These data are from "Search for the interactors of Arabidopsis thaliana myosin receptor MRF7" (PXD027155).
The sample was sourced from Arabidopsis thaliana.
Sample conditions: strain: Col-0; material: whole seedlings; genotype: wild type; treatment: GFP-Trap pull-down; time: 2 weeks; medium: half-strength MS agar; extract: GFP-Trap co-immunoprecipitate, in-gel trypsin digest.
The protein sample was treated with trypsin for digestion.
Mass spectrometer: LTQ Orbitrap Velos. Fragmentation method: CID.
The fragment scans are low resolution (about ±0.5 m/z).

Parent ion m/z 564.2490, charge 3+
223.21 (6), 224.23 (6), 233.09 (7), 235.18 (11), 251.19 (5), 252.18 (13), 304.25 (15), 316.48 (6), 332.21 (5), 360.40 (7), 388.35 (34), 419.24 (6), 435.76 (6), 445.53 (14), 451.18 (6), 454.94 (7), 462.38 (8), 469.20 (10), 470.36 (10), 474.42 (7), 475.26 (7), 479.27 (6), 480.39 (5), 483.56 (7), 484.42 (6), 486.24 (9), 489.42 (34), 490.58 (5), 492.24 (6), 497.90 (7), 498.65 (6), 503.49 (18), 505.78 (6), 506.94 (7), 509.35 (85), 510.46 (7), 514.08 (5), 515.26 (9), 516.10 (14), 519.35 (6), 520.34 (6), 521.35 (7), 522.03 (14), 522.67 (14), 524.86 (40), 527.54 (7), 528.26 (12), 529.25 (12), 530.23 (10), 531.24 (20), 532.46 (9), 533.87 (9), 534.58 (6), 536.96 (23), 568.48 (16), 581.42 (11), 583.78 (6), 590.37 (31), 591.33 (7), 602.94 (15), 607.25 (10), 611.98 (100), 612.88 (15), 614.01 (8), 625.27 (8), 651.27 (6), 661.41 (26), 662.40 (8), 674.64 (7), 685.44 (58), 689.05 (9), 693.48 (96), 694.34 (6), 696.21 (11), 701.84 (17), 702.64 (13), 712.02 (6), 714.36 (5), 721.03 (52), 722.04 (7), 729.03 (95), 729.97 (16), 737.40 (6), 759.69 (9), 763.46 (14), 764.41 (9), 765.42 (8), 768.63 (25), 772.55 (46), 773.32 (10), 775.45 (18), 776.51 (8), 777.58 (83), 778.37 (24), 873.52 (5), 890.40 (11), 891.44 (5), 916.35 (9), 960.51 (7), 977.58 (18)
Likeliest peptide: M[+15.9949]SAM[+31.9898]SSASDNASDLKK
Certainty: very likely
Mods: oxidation on M1 and dioxidation on M4
Formula: C64H111N19O30S2
Mass error: +3.9 ppm
Backbone bonds with an ion: 13 of 15
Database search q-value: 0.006
Neutral mass: 1689.725 Da
Annotation: 235.18: b2, 252.18: y4++, 388.35: y3, 451.18: b4-H2O, 469.20: b4, 489.42: y9++, 503.49: y4, 524.86: y10++, 528.26: a5, 568.48: y11++, 590.37: y5, 591.33: y5 iso1, 611.98: y12++, 625.27: b6-H2O, 661.41: y6, 662.40: y6 iso1, 693.48: y13++, 714.36: b7, 729.03: y14++, 772.55: y15++, 775.45: y7, 776.51: y7 iso1, 890.40: y8, 891.44: y8 iso1, 916.35: b9, 977.58: y9